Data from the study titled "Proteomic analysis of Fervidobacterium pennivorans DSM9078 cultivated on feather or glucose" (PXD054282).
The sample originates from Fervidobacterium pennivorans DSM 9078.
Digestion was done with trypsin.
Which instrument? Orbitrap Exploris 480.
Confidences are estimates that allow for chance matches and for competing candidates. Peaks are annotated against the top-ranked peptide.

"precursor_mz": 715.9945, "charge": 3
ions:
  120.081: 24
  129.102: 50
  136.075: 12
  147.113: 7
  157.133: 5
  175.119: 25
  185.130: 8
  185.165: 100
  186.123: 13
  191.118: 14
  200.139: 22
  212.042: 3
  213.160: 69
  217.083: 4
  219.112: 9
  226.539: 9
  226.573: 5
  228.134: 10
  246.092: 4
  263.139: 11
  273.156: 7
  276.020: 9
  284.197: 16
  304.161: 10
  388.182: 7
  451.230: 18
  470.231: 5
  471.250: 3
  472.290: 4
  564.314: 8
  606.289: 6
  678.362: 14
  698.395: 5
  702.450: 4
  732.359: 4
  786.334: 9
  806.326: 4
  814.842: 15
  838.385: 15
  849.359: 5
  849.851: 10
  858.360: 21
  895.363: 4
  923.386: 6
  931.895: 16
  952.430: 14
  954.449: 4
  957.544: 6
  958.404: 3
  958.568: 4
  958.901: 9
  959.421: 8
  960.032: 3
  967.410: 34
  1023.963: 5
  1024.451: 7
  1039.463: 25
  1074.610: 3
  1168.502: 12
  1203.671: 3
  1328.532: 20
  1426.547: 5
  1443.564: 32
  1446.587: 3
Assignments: [(175.119, "y1"), (304.161, "y2"), (451.230, "y3"), (564.314, "y4"), (678.362, "y5"), (838.385, "y6"), (952.430, "y7"), (1039.463, "y8"), (1168.502, "y9"), (1328.532, "y10"), (1443.564, "y11"), (786.334, "y12(2+)"), (814.842, "y13(2+)"), (858.360, "y14(2+)"), (931.895, "y15(2+)"), (967.410, "y16(2+)"), (1023.963, "y17(2+)"), (213.160, "b2"), (284.197, "b3"), (1426.547, "y11-NH3"), (806.326, "y13-NH3(2+)"), (849.359, "y14-H2O(2+)"), (849.851, "y14-NH3(2+)"), (923.386, "y15-NH3(2+)"), (958.404, "y16-H2O(2+)"), (958.901, "y16-NH3(2+)"), (185.165, "a2"), (157.133, "internal-LA-CO"), (185.130, "internal-LA"), (186.123, "internal-GK"), (191.118, "internal-AF-CO"), (200.139, "internal-NL-CO"), (217.083, "internal-ES"), (219.112, "internal-AF"), (228.134, "internal-NL"), (273.156, "internal-SGK"), (388.182, "internal-SGKD"), (120.081, "imm F")]
Candidate: VLAFSGKDC(+57.02)ESNC(+57.02)NLFER
Confidence: secure, 99%
Mods: carbamidomethylation on C9 and carbamidomethylation on C13
Monoisotopic mass: 2144.9619 Da
Matched intensity: 78%
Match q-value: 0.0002
Protein: SMODS-associated and fused to various effectors domain-containing protein (Ferpe_1557, H9UDN1)
Protein positions: 245-262
Neutral mass: 2144.962 Da
Order not fixed by the main ion series: none